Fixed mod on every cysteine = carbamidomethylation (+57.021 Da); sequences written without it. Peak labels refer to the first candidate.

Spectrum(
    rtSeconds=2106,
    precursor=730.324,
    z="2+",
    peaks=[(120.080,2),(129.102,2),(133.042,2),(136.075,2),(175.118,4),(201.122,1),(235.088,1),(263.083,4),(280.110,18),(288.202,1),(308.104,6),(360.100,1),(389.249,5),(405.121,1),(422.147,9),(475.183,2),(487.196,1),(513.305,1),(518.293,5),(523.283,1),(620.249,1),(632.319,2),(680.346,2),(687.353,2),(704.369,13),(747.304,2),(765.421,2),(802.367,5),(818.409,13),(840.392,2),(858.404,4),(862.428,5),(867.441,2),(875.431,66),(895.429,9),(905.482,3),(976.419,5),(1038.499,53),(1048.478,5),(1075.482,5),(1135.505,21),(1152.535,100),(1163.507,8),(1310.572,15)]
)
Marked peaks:
120.08	imm. F
133.04	a1+
136.08	imm. Y
175.12	y1+
280.11	a2+
288.20	y2+
308.10	b2+
389.25	y3+
405.12	b3-NH3+
422.15	b3+
518.29	y4+
704.37	y5+
818.41	y6+
858.40	y7-NH3+
875.43	y7+
1038.50	y8+
1135.51	y9-NH3+
1152.54	y9+
Putative peptide: CFNYGNWETLR
Posterior probability: 99%
Modifications: only the fixed ones | Bond coverage: 9 of 10 | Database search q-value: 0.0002 | Protein: 1,4-alpha-glucan branching enzyme (PPAR00522_LOCUS14959, A0A7S0YKA0) | Location: 495-505 | Neutral mass: 1458.633 Da

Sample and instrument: Organism of origin: Polytomella sp. SAG 198.80. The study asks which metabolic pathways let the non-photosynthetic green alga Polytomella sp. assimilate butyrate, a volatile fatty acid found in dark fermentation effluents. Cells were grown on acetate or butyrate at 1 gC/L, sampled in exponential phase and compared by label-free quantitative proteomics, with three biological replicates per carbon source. Experimental condition: strain: SAG 198.80; material: cells; medium: HAP medium with acetate (1 gC/L); time: exponential growth phase. Protease: trypsin. Instrument used: Q Exactive HF.